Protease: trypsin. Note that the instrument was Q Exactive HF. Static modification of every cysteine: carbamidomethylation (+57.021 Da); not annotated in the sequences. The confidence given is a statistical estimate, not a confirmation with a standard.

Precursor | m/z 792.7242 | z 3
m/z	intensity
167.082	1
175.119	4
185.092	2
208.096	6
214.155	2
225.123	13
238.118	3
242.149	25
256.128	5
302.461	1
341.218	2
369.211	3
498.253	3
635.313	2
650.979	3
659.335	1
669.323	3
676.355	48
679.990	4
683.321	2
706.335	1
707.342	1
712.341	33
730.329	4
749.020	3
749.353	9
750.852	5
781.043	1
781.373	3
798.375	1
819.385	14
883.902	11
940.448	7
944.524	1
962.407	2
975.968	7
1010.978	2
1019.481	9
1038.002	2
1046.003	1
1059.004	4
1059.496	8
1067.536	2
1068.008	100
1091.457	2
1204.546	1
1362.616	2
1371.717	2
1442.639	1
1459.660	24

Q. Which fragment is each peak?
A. 175.12: y1 +R, 676.36: y5, 669.32: y11²⁺, 750.85: y12²⁺ +Y, 819.39: y13²⁺ +H, 883.90: y14²⁺ +E, 940.45: y15²⁺ +L, 975.97: y16²⁺ +A, 1019.48: y17²⁺ +S, 679.99: y17³⁺, 1068.01: y18²⁺ +P, 712.34: y18³⁺, 242.15: b2 +LQ, 659.34: y5-NH3, 1010.98: y17-NH3²⁺, 1059.00: y18-H2O²⁺, 1059.50: y18-NH3²⁺, 225.12: b2-NH3, 706.34: b13-H2O²⁺, 214.16: a2, 167.08: internal PS-H2O, 185.09: internal PS, 238.12: internal PSA-H2O, 256.13: internal PSA, 369.21: internal PSAL, 498.25: internal PSALE, 635.31: internal PSALEH

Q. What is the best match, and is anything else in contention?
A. LQPSALEHYATSMRDPAFWR
Est. probability: 0.99